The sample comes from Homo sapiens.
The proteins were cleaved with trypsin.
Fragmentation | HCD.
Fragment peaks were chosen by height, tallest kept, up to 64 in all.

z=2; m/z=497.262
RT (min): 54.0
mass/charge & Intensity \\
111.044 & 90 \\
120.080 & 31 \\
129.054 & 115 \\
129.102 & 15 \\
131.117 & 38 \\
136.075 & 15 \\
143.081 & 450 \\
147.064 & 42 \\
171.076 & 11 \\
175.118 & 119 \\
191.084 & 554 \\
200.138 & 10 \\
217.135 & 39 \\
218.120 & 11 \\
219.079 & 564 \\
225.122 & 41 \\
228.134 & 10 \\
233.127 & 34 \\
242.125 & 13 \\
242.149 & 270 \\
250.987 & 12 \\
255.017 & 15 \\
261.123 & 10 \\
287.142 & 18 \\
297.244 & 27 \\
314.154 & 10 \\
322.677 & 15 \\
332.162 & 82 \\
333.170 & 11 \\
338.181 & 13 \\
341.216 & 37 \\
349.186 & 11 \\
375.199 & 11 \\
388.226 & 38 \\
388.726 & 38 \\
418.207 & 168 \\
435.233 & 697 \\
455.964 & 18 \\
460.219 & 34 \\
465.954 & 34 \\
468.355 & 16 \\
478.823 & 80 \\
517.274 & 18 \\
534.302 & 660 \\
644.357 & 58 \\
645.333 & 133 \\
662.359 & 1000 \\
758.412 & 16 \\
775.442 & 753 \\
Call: SMIQVPYR
Posterior probability: 99%
Modifications: none
Elemental formula: C44H72N12O12S
Calculated mass: 992.5113 Da
Matched peaks:
136.075: immonium Y
175.118: y1
191.084: a2
200.138: int QV-CO
219.079: b2
228.134: int QV
233.127: int PY-CO
242.149: int IQ
261.123: int PY
314.154: b3-H2O
332.162: b3
338.181: y2
341.216: int IQV
388.226: y6(2+)
418.207: y3-NH3
435.233: y3
460.219: b4
517.274: y4-NH3
534.302: y4
645.333: y5-NH3
662.359: y5
758.412: y6-NH3
775.442: y6